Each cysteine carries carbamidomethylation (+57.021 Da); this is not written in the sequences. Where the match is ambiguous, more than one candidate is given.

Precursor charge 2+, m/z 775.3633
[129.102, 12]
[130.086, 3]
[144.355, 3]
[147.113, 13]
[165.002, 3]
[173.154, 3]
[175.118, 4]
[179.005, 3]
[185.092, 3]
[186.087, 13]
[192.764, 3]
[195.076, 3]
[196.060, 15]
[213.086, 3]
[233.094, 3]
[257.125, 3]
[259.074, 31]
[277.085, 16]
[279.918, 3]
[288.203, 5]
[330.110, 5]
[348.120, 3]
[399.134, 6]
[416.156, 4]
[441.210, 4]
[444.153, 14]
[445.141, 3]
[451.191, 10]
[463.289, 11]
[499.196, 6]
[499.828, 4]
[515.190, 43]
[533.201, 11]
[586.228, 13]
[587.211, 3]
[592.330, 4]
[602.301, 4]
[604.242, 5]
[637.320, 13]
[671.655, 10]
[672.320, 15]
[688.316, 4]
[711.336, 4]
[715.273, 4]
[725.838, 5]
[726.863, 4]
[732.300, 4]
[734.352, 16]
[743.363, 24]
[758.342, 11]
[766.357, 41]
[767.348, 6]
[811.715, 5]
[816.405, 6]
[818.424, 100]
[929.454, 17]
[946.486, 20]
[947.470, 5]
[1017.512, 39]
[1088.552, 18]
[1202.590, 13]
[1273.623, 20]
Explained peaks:
147.113  y1 +K
463.289  y4 +STK
592.330  y5 +E
818.424  y7 +PE
946.486  y8 +Q
1017.512  y9 +A
1088.552  y10 +A
1202.590  y11 +N
1273.623  y12 +A
637.320  y12++
277.085  b2 +EM(ox)
348.120  b3 +A
533.201  b5 +NA
604.242  b6 +A
732.300  b7 +Q
129.102  y1-H2O
130.086  y1-NH3
929.454  y8-NH3
213.086  b2-CH4SO
259.074  b2-H2O
330.110  b3-H2O
444.153  b4-H2O
445.141  b4-NH3
515.190  b5-H2O
586.228  b6-H2O
587.211  b6-NH3
715.273  b7-NH3
743.363  precursor-CH4SO++
766.357  precursor-H2O++
186.087  int(AN)
257.125  int(ANA)
672.320  int(PEESTK)
Top hit: EM(ox)ANAAQPEESTKK (99%)
Modified residues: oxidation on M2 | Calculated mass: 1548.7090 Da | From protein: Zinc finger CCCH domain-containing protein 8 (ZC3H8, Q8N5P1) | Residues: 102-115 | Organism: Homo sapiens | Measured neutral mass: 1548.712 Da | Residues the ladder does not order: E1-M2, P8-E9, S11-K13

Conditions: This sample is of Homo sapiens origin. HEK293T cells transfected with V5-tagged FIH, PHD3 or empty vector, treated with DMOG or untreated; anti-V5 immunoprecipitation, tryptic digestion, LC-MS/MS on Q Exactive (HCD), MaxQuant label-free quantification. Sample conditions: strain: HEK293T; medium: DMEM with 10% fetal calf serum and 2 mM glutamine; method: Q Exactive, HCD, label-free. Cleavage enzyme: trypsin. Precursors were fragmented using HCD.